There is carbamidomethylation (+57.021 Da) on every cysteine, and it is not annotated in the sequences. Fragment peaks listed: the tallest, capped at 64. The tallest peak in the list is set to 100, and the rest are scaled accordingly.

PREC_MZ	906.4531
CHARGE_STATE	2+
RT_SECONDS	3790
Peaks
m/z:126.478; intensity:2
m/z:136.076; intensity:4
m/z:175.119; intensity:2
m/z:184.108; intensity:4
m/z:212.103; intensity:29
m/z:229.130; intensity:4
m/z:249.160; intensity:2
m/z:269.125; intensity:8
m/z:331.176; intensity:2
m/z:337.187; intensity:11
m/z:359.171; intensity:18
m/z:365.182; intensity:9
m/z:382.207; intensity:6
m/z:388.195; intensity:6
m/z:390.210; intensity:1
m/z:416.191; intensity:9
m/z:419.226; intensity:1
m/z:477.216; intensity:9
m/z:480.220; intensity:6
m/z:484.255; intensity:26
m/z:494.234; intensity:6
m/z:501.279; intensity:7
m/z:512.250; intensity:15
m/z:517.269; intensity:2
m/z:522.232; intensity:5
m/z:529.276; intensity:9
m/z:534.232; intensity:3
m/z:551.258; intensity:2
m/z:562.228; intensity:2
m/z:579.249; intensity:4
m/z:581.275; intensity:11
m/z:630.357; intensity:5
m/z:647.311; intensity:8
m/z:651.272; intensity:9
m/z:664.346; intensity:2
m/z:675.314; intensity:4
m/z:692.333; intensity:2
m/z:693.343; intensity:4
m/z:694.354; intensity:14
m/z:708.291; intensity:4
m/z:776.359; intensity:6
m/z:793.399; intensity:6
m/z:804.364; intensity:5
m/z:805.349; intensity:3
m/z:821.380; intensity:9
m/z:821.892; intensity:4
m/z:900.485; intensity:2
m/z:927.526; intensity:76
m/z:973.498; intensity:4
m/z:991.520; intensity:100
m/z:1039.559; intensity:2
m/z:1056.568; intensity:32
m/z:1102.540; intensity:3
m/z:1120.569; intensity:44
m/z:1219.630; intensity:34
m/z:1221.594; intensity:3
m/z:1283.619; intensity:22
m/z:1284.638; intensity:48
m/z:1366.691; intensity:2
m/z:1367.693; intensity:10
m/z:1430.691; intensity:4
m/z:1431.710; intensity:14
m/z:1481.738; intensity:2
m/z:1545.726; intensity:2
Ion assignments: y1 +R (175.119); y4 +GM(ox)T (480.220); y5 +T (581.275); y6 +I (694.354); y9 +PTV (991.520); y10 +E (1120.569); y11 +Y (1283.619); y12 +F (1430.691); b4 (382.207); b5 +F (529.276); b6 +Y (692.333); b7 +E (821.380); y5-CH4SO (517.269); y6-CH4SO (630.357); y9-CH4SO (927.526); y9-H2O (973.498); y10-CH4SO (1056.568); y10-H2O (1102.540); y11-CH4SO (1219.630); y12-CH4SO (1366.691); b4-NH3 (365.182); b5-NH3 (512.250); b6-NH3 (675.314); b7-NH3 (804.364); a5 (501.279); a6 (664.346); internal-GPN (269.125); internal-PNF (359.171); internal-GPNF (416.191); internal-PNFY (522.232); internal-PNFYE (651.272); imm. Y (136.076)
Likeliest peptide: LGPNFYEPTVITGM(ox)TR (0.99)
Chemical formula: C81H126N20O25S | Precursor error: -0.4 ppm

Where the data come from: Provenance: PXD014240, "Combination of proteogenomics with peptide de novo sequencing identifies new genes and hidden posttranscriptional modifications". The sample was prepared from Sordaria macrospora. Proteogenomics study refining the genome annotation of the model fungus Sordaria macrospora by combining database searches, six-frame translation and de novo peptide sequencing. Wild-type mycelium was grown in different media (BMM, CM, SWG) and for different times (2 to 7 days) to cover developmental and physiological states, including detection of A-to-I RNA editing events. Sample conditions: strain: R19027 (wild type); genotype: wild type; genome: PRJNA391581; material: mycelium; time: 7 days; medium: BMM liquid medium; method: trypsin digestion, pH 8. Digestion protease: trypsin.